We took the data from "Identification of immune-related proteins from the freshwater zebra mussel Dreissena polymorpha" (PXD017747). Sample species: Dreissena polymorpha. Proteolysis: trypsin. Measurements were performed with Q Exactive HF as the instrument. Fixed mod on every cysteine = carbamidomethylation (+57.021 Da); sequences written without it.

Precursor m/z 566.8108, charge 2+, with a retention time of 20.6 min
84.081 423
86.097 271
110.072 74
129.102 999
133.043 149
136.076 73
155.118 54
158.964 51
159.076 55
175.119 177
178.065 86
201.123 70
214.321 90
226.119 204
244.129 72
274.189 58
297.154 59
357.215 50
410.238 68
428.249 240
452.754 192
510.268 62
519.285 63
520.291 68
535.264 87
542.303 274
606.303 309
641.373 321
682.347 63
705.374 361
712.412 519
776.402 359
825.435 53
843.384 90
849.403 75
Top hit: IDKAVANM[Oxidation]VR, 0.99
Mods: oxidation on M8
Calculated mass: 1131.6070 Da
Bond coverage: 8 of 9
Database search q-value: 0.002
Ions assigned: {"y1": 175.119, "y2": 274.189, "y4": 535.264, "y5": 606.303, "y6": 705.374, "y7": 776.402, "y8^2": 452.754, "y9^2": 510.268, "b3": 357.215, "b4": 428.249, "y5-CH4SO": 542.303, "y6-CH4SO": 641.373, "y7-CH4SO": 712.412, "b4-H2O": 410.238, "a2": 201.123, "DK internal": 244.129, "Imm-K-NH3": 84.081, "Imm-L/I": 86.097}